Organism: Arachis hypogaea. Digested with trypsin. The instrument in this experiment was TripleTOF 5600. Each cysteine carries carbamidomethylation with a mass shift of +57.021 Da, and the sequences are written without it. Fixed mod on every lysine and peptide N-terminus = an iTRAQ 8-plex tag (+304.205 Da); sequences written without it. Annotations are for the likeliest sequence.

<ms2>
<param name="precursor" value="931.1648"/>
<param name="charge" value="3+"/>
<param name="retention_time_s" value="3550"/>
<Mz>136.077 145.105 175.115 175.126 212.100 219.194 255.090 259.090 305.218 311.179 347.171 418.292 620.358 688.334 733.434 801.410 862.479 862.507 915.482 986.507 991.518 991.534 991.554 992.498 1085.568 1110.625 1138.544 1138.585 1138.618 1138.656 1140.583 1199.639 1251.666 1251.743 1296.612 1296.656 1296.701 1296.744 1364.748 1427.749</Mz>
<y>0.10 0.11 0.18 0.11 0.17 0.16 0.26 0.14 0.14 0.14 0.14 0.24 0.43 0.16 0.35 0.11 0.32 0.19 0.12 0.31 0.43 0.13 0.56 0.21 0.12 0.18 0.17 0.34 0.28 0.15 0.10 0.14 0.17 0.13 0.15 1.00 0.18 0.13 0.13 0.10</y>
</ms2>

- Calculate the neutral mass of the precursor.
  2790.473 Da, which is the difference m/z − 1.00728 multiplied by 3.

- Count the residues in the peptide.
  Length: 22 residues.

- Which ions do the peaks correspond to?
  y1 +R 175.115
y3 +GD 347.171
y6 +QNV 688.334
y7 +L 801.410
y9 +AN 986.507
y10 +V 1085.568
y12 +PN 1296.656
b1 +L 418.292
b3 +SD 620.358
b4 +I 733.434
b5 +E 862.479
b6 +E 991.518
b7 +F 1138.585
b8 +I 1251.666
b9 +L 1364.748
PN internal 212.100
EE internal 259.090

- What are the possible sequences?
  LSDIEEFILMPNVANLQNVGDR
Match confidence: 99%

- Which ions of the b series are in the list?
  b1, b3, b4, b5, b6, b7, b8 and b9.

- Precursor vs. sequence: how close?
  The m/z calculates to 931.1582, so the error is +7.0 ppm.

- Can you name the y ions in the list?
  y1, y3, y6, y7, y9, y10 and y12.

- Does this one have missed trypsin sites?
  No missed sites.